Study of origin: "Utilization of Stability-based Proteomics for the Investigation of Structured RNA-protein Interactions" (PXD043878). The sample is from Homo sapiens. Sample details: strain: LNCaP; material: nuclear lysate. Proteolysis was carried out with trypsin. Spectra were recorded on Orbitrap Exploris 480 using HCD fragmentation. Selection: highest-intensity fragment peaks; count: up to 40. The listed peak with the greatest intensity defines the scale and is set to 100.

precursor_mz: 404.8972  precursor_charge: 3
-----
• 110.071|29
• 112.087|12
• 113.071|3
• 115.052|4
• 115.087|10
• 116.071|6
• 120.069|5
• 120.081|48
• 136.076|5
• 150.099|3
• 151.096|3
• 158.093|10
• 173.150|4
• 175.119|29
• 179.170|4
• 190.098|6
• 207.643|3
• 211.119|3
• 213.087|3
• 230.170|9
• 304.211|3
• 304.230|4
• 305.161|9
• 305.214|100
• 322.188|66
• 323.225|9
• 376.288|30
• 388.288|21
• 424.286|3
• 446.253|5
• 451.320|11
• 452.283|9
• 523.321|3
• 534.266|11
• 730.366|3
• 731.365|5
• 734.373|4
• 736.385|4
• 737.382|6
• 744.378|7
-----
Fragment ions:
175.119 → y1
322.188 → y2
534.266 → y4
452.283 → b1
523.321 → b2
446.253 → b5^2+
158.093 → y1-NH3
305.161 → y2-NH3
744.378 → y6-NH3
424.286 → a1
112.087 → imm(R-NH3)
120.081 → imm(F)
305.214 → tag ion
Candidates, best first:
#1 [TMTpro]-FARPDFR 0.99
Share of listed intensity explained: 61%; Cleavages seen: 5 of 6; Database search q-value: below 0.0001; Neutral mass: 1211.670 Da